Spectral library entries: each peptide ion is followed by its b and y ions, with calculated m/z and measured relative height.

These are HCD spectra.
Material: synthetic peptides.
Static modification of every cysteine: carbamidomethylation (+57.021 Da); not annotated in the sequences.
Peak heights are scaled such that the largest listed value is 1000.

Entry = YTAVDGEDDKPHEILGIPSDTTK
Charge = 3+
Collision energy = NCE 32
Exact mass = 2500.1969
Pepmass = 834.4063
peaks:
147.113(75) y1
248.160(82) y2
265.118(238) b2
336.155(166) b3
349.208(151) y3
435.224(37) b4
464.235(53) y4
550.251(25) b5
551.267(44) y5
607.272(16) b6
648.320(1000) y6
655.851(29) y12^2
704.378(47) y13^2
729.313(48) b13^2
761.404(69) y7
768.425(110) y14^2
785.855(12) b14^2
818.425(255) y8
825.938(83) y15^2
870.907(15) b16^2
883.452(45) y16^2
931.509(195) y9
947.973(21) y17^2
976.484(216) y18^2
1033.997(291) y19^2
1044.594(90) y10
1083.532(107) y20^2
1094.464(10) b10
1119.050(114) y21^2
1169.574(13) y22^2
1173.636(53) y11
1310.695(24) y12
1328.575(32) b12
1407.748(165) y13
END

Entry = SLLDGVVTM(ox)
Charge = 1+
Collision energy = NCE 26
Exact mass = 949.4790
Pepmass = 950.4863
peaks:
166.053(141) y1
201.123(65) b2
267.101(412) y2
314.207(38) b3
366.169(536) y3
429.234(126) b4
465.238(72) y4
486.256(160) b5
522.259(148) y5
585.324(1000) b6
637.286(134) y6
684.393(625) b7
750.370(175) y7
785.440(220) b8
863.454(6) y8
END

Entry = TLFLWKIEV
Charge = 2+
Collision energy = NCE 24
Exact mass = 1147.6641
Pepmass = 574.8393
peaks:
118.086(100) y1
215.139(660) b2
247.129(60) y2
362.207(346) b3
467.773(195) y7^2
475.292(77) b4
488.308(140) y4
516.300(80) b8^2
661.371(42) b5
674.387(545) y5
787.471(349) y6
902.550(121) b7
934.540(1000) y7
1031.592(142) b8
END

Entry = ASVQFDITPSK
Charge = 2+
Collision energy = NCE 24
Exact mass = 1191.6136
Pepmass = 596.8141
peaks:
147.113(29) y1
159.076(124) b2
234.145(35) y2
258.145(84) b3
330.682(3) y6^2
331.198(629) y3
386.203(188) b4
432.245(368) y4
468.245(249) y8^2
517.779(449) y9^2
533.272(76) b5
545.329(113) y5
561.295(62) y10^2
648.299(46) b6
660.356(385) y6
761.383(56) b7
807.425(1000) y7
862.430(82) b8
935.483(677) y8
959.483(6) b9
1034.552(121) y9
1046.515(6) b10
1121.584(15) y10
END

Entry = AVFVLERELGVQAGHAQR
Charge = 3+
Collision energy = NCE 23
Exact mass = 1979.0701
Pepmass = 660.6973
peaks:
171.113(14) b2
175.119(2) y1
256.140(5) y4^2
284.651(5) y5^2
303.178(1) y2
318.181(17) b3
320.170(8) y6^2
374.215(3) y3
384.199(12) y7^2
417.250(9) b4
433.733(7) y8^2
462.244(8) y9^2
511.274(9) y4
518.786(6) y10^2
557.816(8) b10^2
568.295(28) y5
607.351(6) b11^2
639.332(33) y6
661.358(1000) y12^2
671.380(7) b12^2
706.898(11) b13^2
725.879(20) y13^2
767.391(23) y7
782.421(36) y14^2
803.939(3) b15^2
831.955(25) y15^2
839.457(2) b16^2
903.487(7) b17^2
905.490(61) y16^2
923.481(8) y9
944.520(10) b8
1057.604(6) b9
1114.625(13) b10
1213.694(11) b11
END

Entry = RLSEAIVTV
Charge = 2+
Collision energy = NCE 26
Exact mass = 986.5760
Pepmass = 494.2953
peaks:
118.086(103) y1
219.134(645) y2
279.156(8) b5^2
318.202(43) y3
335.698(51) b6^2
385.232(56) b7^2
435.756(191) b8^2
486.267(14) b4
557.304(173) b5
670.388(711) b6
769.457(1000) b7
870.504(180) b8
END